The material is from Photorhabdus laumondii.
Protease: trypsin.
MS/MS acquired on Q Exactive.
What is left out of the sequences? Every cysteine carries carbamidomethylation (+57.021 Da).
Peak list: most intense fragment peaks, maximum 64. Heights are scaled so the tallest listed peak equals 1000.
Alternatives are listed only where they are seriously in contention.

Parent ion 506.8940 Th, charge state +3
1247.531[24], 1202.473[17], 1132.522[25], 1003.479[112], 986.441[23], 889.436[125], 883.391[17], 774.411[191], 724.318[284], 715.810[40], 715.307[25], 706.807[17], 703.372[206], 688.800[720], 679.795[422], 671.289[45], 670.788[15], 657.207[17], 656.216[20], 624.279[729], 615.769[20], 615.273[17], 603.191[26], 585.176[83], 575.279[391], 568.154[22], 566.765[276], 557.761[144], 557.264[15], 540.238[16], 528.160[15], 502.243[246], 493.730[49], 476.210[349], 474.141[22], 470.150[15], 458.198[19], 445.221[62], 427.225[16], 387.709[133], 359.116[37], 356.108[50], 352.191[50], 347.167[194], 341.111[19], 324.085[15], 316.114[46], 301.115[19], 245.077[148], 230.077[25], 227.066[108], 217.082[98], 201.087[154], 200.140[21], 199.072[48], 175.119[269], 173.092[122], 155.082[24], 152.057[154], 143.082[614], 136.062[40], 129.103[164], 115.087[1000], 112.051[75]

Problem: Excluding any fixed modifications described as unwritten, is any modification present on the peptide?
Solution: Nope.

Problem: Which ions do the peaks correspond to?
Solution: {"a2": 115.087, "b2": 143.082, "AE-CO internal": 173.092, "y1": 175.119, "AK internal": 200.140, "AE internal": 201.087, "ED-CO internal": 217.082, "ED-H2O internal": 227.066, "ND internal": 230.077, "ED internal": 245.077, "NDA internal": 301.115, "AED internal": 316.114, "DEN-H2O internal": 341.111, "y3": 347.167, "y6(2+)": 352.191, "DEN internal": 359.116, "y7(2+)": 387.709, "y8(2+)": 445.221, "y4-H2O": 458.198, "DEND internal": 474.141, "y4": 476.210, "y9-NH3(2+)": 493.730, "y9(2+)": 502.243, "y5-H2O": 557.264, "y10-H2O(2+)": 557.761, "y10(2+)": 566.765, "y5": 575.279, "b12(2+)": 615.273, "y11-NH3(2+)": 615.769, "y11(2+)": 624.279, "y12-H2O(2+)": 679.795, "y12(2+)": 688.800, "y6": 703.372, "y13-H2O(2+)": 715.307, "y13-NH3(2+)": 715.810, "y13(2+)": 724.318, "y7": 774.411, "y8": 889.436, "y9": 1003.479, "y10": 1132.522}

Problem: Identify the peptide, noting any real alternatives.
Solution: AAEDENDAKVEGDR
Probability: 0.99

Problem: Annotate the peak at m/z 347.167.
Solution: What appears at m/z 347.167 is y3, namely the last 3 residues (GDR), charge 1+.

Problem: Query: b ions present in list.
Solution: b2 and b12.

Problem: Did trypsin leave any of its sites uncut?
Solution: Missed cleavage count: 1; located after K9.